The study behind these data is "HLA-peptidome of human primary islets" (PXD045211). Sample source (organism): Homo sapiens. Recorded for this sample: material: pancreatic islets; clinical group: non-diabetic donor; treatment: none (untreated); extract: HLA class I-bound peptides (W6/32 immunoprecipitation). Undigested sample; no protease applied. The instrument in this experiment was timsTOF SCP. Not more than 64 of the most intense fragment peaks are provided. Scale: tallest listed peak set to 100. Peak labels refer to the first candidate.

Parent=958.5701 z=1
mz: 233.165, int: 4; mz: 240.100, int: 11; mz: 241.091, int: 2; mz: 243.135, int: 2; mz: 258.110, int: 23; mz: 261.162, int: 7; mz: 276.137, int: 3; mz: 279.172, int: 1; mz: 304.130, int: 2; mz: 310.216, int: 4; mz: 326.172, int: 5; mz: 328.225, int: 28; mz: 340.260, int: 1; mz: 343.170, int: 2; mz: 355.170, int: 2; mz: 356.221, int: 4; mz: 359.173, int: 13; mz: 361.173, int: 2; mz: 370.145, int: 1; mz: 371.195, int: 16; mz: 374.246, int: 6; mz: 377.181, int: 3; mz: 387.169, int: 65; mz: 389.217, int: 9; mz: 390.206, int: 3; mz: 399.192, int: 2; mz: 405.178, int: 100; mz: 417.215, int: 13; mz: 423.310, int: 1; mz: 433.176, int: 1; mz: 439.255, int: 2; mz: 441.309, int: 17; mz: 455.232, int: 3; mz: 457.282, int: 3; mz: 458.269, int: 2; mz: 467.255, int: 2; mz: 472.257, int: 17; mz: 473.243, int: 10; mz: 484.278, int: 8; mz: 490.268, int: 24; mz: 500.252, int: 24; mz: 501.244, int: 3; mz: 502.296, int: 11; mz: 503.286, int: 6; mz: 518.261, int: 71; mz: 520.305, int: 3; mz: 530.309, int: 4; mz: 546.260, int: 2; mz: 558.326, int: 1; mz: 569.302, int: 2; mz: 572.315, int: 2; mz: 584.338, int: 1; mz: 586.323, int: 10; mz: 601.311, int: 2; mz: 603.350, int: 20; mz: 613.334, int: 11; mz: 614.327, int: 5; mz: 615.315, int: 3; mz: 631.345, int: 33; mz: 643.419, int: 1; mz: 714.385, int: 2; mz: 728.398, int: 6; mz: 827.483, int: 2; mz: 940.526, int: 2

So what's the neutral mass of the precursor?
(m/z − 1.00728) × 1 = 957.563 Da.

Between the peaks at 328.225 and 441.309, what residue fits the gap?
Between the peaks lies a gap of 113.084, matching leucine or isoleucine (L/I), for which the residue mass is 113.084.

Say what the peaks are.
328.225 (y3+ +PVI); 441.309 (y4+ +L); 258.110 (b2+ +EQ); 405.178 (b3+ +F); 518.261 (b4+ +L); 631.345 (b5+ +L); 728.398 (b6+ +P); 827.483 (b7+ +V); 310.216 (y3-H2O+); 500.252 (b4-H2O+); 501.244 (b4-NH3+); 613.334 (b5-H2O+); 614.327 (b5-NH3+); 377.181 (a3+); 490.268 (a4+); 603.350 (a5+); 233.165 (FL-CO internal); 261.162 (FL internal); 276.137 (QF internal); 374.246 (FLL internal); 389.217 (QFL internal)

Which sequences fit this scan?
EQFLLPVI
P(correct): 99%

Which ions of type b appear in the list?
b2, b3, b4, b5, b6 and b7.